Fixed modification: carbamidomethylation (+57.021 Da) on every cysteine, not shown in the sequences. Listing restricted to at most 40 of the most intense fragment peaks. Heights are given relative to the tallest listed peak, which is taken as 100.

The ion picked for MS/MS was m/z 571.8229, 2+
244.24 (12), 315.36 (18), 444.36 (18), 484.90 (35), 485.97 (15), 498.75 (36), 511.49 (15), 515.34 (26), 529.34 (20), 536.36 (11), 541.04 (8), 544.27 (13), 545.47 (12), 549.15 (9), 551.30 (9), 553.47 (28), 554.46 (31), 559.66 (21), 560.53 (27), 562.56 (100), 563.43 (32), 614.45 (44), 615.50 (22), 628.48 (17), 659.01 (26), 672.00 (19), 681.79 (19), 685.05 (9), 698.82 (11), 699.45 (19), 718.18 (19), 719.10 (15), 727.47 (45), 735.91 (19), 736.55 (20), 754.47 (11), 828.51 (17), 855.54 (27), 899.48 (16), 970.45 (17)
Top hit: SSIQIVAEAPK (99%)
Mods: none
Matched intensity: 49%
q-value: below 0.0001
Assigned peaks:
- 562.56: parent-18(2+)
- 727.47: y7
- 614.45: y6
- 484.90: y9(2+)
- 855.54: y8
- 515.34: y5
- 615.50: y6 isotope
- 529.34: b5
- 699.45: b7
- 444.36: y4
- 315.36: y3
- 628.48: b6
- 828.51: b8
- 899.48: b9
- 244.24: y2

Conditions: The sample was obtained from Magallana gigas. Proteins were proteolysed with trypsin. The fragment scans are low resolution (about ±0.5 m/z).